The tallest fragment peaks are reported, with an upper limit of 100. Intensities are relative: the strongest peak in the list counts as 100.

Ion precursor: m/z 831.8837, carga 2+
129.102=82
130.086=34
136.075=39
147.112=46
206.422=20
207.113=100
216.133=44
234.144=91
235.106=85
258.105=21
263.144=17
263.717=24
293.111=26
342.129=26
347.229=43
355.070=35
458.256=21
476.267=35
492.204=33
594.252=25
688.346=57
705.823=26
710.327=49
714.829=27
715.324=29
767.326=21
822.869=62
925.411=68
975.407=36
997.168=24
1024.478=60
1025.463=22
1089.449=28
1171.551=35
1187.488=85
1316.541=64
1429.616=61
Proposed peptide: AYEQFVSQPDELSK with a sodium ion in place of a proton (+21.982 Da) (unlocalised)
Assignment confidence: good
Other possibilities: nothing close
From protein: Malate dehydrogenase (BATR1942_12745, A0ABM5M063)
Organism: Bacillus atrophaeus
Assignments: 129.102 [y1-H2O], 130.086 [y1-NH3], 136.075 [imm. Y], 147.112 [y1], 207.113 [a2], 216.133 [y2-H2O], 234.144 [y2], 235.106 [b2], 258.105 [internal-EQ], 293.111 [internal-YE], 347.229 [y3], 458.256 [y4-H2O], 476.267 [y4], 492.204 [b4], 705.823 [y12-H2O++], 710.327 [y6], 714.829 [y12++], 822.869 [prec-H2O++], 925.411 [y8], 1024.478 [y9], 1171.551 [y10], 1187.488 [b10], 1316.541 [b11], 1429.616 [b12]

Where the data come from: This one is from Bacillus atrophaeus ATCC 9372. The sample was digested using trypsin. Run on Q Exactive HF.